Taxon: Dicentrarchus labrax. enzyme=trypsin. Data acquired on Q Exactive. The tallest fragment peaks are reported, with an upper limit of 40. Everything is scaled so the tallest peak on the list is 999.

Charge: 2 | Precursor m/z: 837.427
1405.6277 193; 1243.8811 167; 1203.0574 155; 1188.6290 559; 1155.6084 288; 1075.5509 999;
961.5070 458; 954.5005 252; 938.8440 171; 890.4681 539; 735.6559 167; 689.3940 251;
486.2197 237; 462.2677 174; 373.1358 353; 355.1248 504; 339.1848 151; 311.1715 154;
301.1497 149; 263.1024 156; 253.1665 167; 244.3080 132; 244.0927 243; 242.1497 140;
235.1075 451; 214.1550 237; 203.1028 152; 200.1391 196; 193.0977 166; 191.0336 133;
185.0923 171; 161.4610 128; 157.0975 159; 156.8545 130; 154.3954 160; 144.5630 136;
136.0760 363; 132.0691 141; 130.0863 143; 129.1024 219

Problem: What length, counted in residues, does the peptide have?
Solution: Length: 15 residues.

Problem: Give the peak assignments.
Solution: y4 at 462.2677; y6 +NI at 689.3940; y8 +SN at 890.4681; y9 +A at 961.5070; y10 +N at 1075.5509; y11 +L at 1188.6290; b3 +EDQ at 373.1358; b4 +L at 486.2197; b3-H2O at 355.1248; int. QL-CO at 214.1550; int. QL at 242.1497; int. DQ at 244.0927

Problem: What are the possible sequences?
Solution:
* EDQLLNASNNISVTR, probability 99%